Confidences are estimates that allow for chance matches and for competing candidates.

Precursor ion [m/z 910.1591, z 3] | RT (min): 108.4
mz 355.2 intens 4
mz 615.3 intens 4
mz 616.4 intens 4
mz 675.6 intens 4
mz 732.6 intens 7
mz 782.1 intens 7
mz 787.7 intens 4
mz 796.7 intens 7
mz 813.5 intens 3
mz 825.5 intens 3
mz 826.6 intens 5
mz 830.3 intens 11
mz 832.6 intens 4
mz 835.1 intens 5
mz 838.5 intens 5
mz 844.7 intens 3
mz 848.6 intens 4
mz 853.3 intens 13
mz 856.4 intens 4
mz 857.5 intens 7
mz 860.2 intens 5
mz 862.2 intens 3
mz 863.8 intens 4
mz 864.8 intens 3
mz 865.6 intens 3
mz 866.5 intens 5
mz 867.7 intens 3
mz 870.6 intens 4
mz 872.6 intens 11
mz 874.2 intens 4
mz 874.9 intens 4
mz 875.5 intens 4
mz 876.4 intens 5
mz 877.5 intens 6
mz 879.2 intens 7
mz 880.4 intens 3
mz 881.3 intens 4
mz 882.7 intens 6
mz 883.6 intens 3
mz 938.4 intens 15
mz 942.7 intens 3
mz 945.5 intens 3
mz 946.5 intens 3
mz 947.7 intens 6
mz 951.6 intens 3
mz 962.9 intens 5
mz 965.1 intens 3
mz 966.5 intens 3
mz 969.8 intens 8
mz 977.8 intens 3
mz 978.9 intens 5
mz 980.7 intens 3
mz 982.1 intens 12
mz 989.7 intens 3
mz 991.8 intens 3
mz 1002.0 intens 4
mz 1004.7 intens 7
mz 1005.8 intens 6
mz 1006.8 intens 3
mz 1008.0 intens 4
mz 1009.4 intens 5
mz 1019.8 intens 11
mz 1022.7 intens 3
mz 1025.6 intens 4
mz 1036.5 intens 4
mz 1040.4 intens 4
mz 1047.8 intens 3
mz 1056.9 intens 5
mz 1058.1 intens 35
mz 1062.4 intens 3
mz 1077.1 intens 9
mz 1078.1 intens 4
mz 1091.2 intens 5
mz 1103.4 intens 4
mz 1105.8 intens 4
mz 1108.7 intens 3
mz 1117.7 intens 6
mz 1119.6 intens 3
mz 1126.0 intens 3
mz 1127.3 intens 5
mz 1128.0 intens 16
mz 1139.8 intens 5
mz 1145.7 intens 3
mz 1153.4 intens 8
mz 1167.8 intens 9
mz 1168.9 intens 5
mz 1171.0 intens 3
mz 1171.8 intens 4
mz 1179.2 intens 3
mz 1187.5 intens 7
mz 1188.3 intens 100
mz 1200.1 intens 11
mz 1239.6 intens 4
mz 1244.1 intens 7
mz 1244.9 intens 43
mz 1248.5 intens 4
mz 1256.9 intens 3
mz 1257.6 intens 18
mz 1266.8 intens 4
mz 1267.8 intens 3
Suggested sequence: IKLPYPWVGTGHLVYGGYLYYIR
Chance of being right: 99%
Modified residues: none; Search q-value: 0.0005; From protein: Olfactomedin-like protein 3 (OLFML3, Q25C36); Residues: 199-221; Organism: Gallus gallus; Measured neutral mass: 2727.455 Da
Fragment assignments: 1167.8 -> y9, 1266.8 -> y10, 355.2 -> b3, 615.3 -> b5, 872.6 -> y6-18 or y22^3, 1168.9 -> y9+i, 1267.8 -> y10+i

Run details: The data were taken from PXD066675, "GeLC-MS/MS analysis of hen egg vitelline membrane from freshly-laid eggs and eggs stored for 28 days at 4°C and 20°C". The sample material stems from Gallus gallus. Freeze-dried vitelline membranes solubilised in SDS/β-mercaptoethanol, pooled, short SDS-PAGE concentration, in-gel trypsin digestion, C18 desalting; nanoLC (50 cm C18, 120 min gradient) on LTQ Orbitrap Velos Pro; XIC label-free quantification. The sample: strain: Lohmann Tradition laying hens; material: egg vitelline membrane; time: 28 days storage; treatment: storage at 4 °C. Proteins were subjected to digestion with trypsin. Instrument = LTQ Orbitrap Velos. Fragments were measured at unit resolution, so match them within 0.5 m/z.